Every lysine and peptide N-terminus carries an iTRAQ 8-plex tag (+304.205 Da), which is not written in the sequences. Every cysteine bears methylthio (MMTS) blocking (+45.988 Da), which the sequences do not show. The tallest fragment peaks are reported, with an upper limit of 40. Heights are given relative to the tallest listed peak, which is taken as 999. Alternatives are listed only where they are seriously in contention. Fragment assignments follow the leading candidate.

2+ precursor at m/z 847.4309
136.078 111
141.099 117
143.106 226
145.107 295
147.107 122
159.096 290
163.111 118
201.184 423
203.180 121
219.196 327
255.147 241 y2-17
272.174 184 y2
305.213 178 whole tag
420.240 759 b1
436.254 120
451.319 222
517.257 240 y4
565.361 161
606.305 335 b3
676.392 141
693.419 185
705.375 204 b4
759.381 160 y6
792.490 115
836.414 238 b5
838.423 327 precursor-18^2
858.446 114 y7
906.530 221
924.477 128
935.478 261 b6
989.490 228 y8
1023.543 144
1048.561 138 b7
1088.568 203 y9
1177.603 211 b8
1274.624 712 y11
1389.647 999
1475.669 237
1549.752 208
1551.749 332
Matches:
* DGEVMVIEMNPR: 99%
Chemical formula: C64[13C]7H120N19[15N]O23S2; Neutral mass: 1692.847 Da; Cleavage: one end was not made by the enzyme; Order not shown by the fragments: G2-E3, M9-N10, P11-R12

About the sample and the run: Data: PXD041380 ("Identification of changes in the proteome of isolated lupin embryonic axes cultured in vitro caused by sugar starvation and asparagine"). The study covers Lupinus albus and Lupinus mutabilis. Recorded for this sample: material: embryonic axes; time: 96 h in vitro culture; medium: Heller medium. The proteins had been digested by trypsin. For these measurements the instrument was Q Exactive.